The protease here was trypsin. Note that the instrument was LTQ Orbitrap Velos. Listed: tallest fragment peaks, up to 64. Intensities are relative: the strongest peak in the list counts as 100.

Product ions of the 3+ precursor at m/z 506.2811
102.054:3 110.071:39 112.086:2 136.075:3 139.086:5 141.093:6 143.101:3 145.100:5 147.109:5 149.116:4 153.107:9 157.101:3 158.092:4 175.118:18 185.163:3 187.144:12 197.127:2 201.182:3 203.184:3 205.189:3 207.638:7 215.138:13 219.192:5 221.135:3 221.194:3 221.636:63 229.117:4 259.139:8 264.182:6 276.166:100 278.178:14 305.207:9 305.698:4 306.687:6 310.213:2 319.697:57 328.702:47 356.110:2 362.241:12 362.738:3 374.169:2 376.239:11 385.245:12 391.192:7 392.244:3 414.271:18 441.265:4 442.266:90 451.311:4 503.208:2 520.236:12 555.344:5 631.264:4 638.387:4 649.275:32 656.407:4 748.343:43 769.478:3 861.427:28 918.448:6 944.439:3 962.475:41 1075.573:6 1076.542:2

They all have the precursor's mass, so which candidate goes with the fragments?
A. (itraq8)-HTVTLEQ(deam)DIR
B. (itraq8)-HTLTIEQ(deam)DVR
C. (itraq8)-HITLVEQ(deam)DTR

C = (itraq8)-HITLVEQ(deam)DTR. The matched b and y ions number 4 for A, 7 for B and 16 for C.

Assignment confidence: 99%
Interpreted peaks:
- 276.166: y2
- 442.266: b1
- 221.636: b1^2
- 319.697: b3-H2O^2
- 328.702: b3^2
- 748.343: y6
- 962.475: y8
- 110.071: imm(H)
- 649.275: y5
- 861.427: y7
- 175.118: y1
- 414.271: a1
- 278.178: b2^2
- 215.138: internal-IT
- 187.144: internal-IT-CO
- 520.236: y4
- 385.245: b4^2
- 376.239: b4-H2O^2
- 259.139: y2-NH3
- 391.192: y3
- 1075.573: y9
- 555.344: b2
- 638.387: b3-H2O
- 656.407: b3
- 158.092: y1-NH3
- 229.117: internal-VE
- 631.264: y5-H2O
- 769.478: b4
- 102.054: imm(E)
- 112.086: imm(R-NH3)
- 374.169: y3-NH3
- 197.127: internal-IT-H2O
- 503.208: y4-NH3